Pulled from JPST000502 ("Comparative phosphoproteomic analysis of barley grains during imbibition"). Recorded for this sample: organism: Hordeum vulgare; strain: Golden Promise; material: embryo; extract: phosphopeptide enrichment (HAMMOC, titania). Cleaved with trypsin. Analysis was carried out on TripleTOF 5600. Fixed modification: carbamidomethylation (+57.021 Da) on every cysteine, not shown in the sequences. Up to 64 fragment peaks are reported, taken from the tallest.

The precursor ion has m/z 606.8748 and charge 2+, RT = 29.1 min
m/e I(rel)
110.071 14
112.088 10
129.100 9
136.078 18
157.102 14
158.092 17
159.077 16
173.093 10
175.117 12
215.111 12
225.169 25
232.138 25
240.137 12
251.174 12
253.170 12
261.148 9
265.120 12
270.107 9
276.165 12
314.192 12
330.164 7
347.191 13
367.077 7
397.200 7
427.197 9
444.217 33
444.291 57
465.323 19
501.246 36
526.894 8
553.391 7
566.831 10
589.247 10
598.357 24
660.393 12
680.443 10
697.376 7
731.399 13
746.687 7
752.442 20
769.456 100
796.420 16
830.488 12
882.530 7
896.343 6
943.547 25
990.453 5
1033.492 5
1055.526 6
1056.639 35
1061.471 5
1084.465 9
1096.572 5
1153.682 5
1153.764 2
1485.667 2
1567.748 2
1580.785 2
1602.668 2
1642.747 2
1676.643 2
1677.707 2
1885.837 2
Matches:
1) RILVATDLVGR 99%
Modified residues: none | Chemical formula: C53H97N17O15 | Monoisotopic mass: 1211.7350 Da | Precursor error: +0.0 ppm | Matched intensity: 50% | Cleavages seen: 9 of 10 | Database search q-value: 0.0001 | Precursor neutral mass: 1211.735 Da | Residues whose order the peaks leave open: T6-D7
Matched peaks:
- y1, 175.117
- y2, 232.138
- y4, 444.291
- y7, 731.399
- y8, 830.488
- y9, 943.547
- y10, 1056.639
- b5, 553.391
- b7, 769.456
- b8, 882.530
- y1-NH3, 158.092
- y2-NH3, 215.111
- b2-NH3, 253.170
- b4-NH3, 465.323
- b7-NH3, 752.442
- p-NH3(2+), 598.357
- int. AT, 173.093
- int. TDL, 330.164
- imm(R-NH3), 112.088